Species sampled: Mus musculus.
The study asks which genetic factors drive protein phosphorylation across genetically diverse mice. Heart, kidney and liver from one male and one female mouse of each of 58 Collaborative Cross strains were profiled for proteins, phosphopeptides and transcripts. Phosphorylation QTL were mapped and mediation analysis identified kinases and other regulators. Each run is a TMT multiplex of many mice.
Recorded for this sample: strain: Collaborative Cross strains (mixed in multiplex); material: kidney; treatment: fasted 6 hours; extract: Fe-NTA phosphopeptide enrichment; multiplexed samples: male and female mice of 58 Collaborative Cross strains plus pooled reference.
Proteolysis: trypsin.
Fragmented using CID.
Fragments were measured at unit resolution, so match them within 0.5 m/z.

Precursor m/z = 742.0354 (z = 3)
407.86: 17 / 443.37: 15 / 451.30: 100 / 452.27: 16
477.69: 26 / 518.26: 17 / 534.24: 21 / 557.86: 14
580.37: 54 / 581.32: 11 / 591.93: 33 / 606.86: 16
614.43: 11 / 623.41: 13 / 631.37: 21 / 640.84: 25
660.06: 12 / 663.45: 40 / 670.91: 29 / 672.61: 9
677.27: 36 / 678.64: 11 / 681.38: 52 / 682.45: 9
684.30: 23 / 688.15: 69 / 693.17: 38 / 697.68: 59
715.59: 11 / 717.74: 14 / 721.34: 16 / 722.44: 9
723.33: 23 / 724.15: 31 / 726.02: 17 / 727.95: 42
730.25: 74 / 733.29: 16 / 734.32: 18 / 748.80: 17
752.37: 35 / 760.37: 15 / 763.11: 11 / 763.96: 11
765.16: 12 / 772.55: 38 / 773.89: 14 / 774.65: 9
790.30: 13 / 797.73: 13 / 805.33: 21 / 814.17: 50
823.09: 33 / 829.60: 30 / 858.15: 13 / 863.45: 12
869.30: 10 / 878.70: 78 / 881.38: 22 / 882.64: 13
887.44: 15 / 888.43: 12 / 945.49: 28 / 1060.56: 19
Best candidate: (tmtpro)-SAEES(ph)PSGTLEATEK(tmtpro) (0.85); else (tmtpro)-SAEESPS(ph)GTLEATEK(tmtpro) (0.05)
PTMs: a TMTpro tag on the N-terminus, phosphorylation on S5 and a TMTpro tag on K15
Precursor mass error: +1.7 ppm
Intensity explained: 34%
Bonds covered: 5 of 14
Assigned peaks (first sequence):
y1	451.30
y1 isotope	452.27
y2	580.37
y2 isotope	581.32
b9-H2O++	606.86
b10-H3PO4++	623.41
y3	681.38
y3 isotope	682.45
b4	721.34
b4 isotope	722.44
b12-H3PO4++	723.33
b11-H2O++	727.95
y4	752.37
b12++	772.55
b13-H3PO4++	773.89
b5-H3PO4	790.30
b13++	823.09
y5-H2O	863.45
y5 or y13++	881.38
b6-H3PO4 or b14++	887.44